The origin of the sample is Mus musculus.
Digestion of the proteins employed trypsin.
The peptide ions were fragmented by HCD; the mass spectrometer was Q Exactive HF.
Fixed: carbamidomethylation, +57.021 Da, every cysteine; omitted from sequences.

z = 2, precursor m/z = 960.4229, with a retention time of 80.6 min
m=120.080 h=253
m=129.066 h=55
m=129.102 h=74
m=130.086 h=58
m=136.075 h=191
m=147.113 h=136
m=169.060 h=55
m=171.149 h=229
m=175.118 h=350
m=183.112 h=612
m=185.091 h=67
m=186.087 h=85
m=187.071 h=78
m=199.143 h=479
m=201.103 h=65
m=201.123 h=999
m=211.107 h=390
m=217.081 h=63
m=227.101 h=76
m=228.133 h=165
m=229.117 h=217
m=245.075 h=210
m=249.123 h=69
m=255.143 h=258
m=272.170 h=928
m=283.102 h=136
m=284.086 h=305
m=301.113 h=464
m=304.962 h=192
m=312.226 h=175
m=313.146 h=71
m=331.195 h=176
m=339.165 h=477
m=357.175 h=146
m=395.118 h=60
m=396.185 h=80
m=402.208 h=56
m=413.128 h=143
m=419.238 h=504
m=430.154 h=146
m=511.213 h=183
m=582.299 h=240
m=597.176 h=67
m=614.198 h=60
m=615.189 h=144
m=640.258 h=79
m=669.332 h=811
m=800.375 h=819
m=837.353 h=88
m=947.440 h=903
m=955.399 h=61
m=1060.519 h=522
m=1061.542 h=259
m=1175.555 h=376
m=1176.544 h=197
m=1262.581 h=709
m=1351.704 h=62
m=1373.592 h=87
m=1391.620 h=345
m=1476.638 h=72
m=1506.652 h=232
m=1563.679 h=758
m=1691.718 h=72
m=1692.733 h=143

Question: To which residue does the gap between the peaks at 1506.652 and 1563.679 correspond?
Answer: Observed 57.027, residue mass 57.021, matched to glycine (G).

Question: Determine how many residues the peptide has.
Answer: It contains 16 residues.

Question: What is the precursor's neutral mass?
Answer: By the relation M = (m/z − 1.00728) × 2, M is 1918.831 Da.

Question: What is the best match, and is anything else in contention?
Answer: EVQGN[+0.9840]ESDLFMSYFPR
Est. probability: 99%
Other possibilities: none

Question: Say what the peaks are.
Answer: 175.118 y1 +R, 272.170 y2 +P, 419.238 y3 +F, 582.299 y4 +Y, 669.332 y5 +S, 800.375 y6 +M, 947.440 y7 +F, 1060.519 y8 +L, 1175.555 y9 +D, 1262.581 y10 +S, 1391.620 y11 +E, 1506.652 y12 +N[+0.9840], 1563.679 y13 +G, 1691.718 y14 +Q, 229.117 b2 +EV, 357.175 b3 +Q, 255.143 y2-NH3, 402.208 y3-NH3, 837.353 y14-H2O²⁺, 211.107 b2-H2O, 339.165 b3-H2O, 396.185 b4-H2O, 511.213 b5-H2O, 640.258 b6-H2O, 955.399 b9-H2O, 201.123 a2, 186.087 internal-QG, 217.081 internal-ES, 228.133 internal-VQ, 245.075 internal-N[+0.9840]E, 301.113 internal-QGN[+0.9840], 430.154 internal-QGN[+0.9840]E, 120.080 F immonium, 136.075 Y immonium, 1692.733 y14 13C

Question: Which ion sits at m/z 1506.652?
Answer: The ion y12 gives the peak at m/z 1506.652; it corresponds to the last 12 residues (NESDLFMSYFPR), charge 1+.

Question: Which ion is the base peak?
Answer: The m/z 201.123 peak is a2, meaning the first 2 residues (EV), charge 1+, minus CO.

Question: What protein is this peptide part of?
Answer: Macrophage-capping protein (Capg, P24452), residues 97 to 112.

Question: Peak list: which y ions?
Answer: y1, y2, y3, y4, y5, y6, y7, y8, y9, y10, y11, y12, y13 and y14.